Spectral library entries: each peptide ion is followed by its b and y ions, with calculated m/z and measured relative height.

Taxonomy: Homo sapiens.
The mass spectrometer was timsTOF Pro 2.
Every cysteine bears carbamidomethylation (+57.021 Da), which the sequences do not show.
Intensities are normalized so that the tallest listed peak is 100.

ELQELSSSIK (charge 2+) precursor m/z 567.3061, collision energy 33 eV
243.134 15 b(2)
260.197 54 y(2)
347.229 22 y(3)
434.261 34 y(4)
521.293 100 y(5)
634.377 80 y(6)
700.351 22 b(6)
763.420 53 y(7)
874.415 31 b(8)
891.478 25 y(8)

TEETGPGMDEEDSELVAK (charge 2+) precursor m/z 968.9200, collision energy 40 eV
360.140 86 b(3)
430.302 100 y(4)
461.188 79 b(4)
518.209 77 b(5)
559.345 52 y(5)
646.377 86 y(6)
672.284 79 b(7)
803.324 81 b(8)
918.351 28 b(9)
1019.489 49 y(9)
1134.516 56 y(10)
1265.557 59 y(11)
1419.631 78 y(13)
1476.652 81 y(14)

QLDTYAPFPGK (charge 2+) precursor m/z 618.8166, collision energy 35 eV
301.187 100 y(3)
448.255 45 y(4)
545.308 85 y(5)
616.345 78 y(6)
779.409 74 y(7)
789.378 57 b(7)
880.456 85 y(8)
995.483 26 y(9)
1108.567 11 y(10)

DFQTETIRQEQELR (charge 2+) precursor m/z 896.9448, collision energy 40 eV
492.209 48 b(4)
545.304 53 y(4)
621.251 100 b(5)
802.405 38 y(6)
1505.687 34 b(12)